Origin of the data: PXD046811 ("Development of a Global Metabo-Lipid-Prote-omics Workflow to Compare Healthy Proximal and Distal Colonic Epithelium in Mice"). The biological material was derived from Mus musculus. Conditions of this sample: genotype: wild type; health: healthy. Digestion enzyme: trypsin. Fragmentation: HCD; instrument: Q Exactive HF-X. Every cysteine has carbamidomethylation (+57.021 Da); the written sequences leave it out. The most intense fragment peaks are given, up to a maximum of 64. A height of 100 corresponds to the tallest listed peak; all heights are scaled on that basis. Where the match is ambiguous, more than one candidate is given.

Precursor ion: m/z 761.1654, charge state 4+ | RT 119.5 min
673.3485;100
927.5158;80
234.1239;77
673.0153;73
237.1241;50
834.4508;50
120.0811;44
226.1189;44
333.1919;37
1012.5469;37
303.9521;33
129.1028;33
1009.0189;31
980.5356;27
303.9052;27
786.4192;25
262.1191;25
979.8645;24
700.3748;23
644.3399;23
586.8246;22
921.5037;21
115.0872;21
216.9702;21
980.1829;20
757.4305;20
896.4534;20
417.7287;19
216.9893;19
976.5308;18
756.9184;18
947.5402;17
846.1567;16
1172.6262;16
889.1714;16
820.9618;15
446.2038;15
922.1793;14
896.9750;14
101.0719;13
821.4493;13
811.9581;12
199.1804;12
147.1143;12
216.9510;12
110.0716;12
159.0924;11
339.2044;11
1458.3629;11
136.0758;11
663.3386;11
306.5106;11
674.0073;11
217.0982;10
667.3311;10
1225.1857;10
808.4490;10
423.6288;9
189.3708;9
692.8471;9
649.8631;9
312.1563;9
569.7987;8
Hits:
1. NFDEILRVVDSLQLTGTKPVATPVDWK [0.99]
Chemical formula: C138H221N35O42; Calculated mass: 3040.6233 Da; Error: +3.0 ppm; Share of listed intensity explained: 37%; Cleavages seen: 13 of 26; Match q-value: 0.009; Protein match: Peroxiredoxin-6 (Prdx6, O08709); Neutral mass: 3040.632 Da; Order not fixed by the main ion series: L6-L12, G16-K18, P19-T22, P23-D25
Annotation: 101.0719 is imm Q, 120.0811 is imm F, 129.1028 is y1-H2O, 147.1143 is y1, 159.0924 is imm W, 234.1239 is a2, 262.1191 is b2, 312.1563 is internal PVD, 333.1919 is y2, 644.3399 is y5, 649.8631 is y12++, 692.8471 is b12-NH3++, 700.3748 is y13++, 756.9184 is y14++, 808.4490 is y22+++, 811.9581 is y15-H2O++, 820.9618 is y15++, 846.1567 is y23+++, 889.1714 is y24+++, 927.5158 is y25+++, 976.5308 is y26+++, 1012.5469 is y9